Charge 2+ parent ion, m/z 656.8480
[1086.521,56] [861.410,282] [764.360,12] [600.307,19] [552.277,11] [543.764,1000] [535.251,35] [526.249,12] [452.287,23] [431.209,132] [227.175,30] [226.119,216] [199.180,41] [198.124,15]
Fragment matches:
| m/z | ion |
|---|---|
| 552.277 | y4 |
| 764.360 | y6 +PD |
| 861.410 | y7 +P |
| 431.209 | y7 2+ |
| 1086.521 | y9 +PQ |
| 543.764 | y9 2+ |
| 600.307 | y10 2+ +L |
| 227.175 | b2 +LL |
| 452.287 | b4 +PQ |
| 535.251 | y4-NH3 |
| 199.180 | a2 |
| 198.124 | internal PQ-CO |
| 226.119 | internal PQ |
Sequence: LLPQPPDTEFR
Assignment confidence: secure
PTMs: none | Molecular formula: C60H93N15O18 | Explained intensity: 99% | Measured neutral mass: 1311.681 Da

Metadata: Experimental condition: run type: standard. The fragments were produced by HCD. These are synthetic peptides, not a digest.